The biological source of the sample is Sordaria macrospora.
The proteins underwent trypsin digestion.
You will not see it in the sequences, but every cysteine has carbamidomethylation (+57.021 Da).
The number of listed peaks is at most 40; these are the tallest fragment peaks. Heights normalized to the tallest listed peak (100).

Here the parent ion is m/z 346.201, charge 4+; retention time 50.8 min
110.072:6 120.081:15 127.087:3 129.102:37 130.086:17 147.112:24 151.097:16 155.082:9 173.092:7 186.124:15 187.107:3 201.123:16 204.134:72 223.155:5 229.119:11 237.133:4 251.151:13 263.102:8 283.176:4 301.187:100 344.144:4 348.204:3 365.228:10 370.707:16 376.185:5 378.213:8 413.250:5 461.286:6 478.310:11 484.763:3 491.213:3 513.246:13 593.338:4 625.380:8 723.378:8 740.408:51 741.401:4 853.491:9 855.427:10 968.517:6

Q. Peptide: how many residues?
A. Peptide length = 12 residues.

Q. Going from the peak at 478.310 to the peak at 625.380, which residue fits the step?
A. The peaks are 147.070 apart, matching phenylalanine (F) with residue mass 147.068.

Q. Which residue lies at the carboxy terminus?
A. The residue is lysine (K).

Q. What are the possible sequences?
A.
  KVHLFDIDIPGK | 99%

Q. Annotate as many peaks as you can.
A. 147.112 y1 | 204.134 y2 | 301.187 y3 | 151.097 y3++ | 365.228 b3 | 478.310 b4 | 625.380 b5 | 740.408 b6 | 370.707 b6++ | 853.491 b7 | 968.517 b8 | 484.763 b8++ | 129.102 y1-H2O | 130.086 y1-NH3 | 186.124 y2-H2O | 187.107 y2-NH3 | 283.176 y3-H2O | 348.204 b3-NH3 | 461.286 b4-NH3 | 723.378 b6-NH3 | 127.087 int PG-CO | 155.082 int PG | 201.123 int DI-CO | 223.155 int HL-CO | 229.119 int DI | 237.133 int VH | 251.151 int HL | 263.102 int FD | 344.144 int DID | 376.185 int LFD | 491.213 int FDID | 513.246 int HLFD | 110.072 imm(H) | 120.081 imm(F)

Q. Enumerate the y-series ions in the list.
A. y1, y2 and y3.

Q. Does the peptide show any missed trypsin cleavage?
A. Missed after K1; count 1.

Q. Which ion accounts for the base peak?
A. m/z 301.187 = y3; the last 3 residues (PGK), charge 1+.

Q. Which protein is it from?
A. CN hydrolase domain-containing protein (SMACR_06607, A0A8S8ZK34), residues 188 to 199.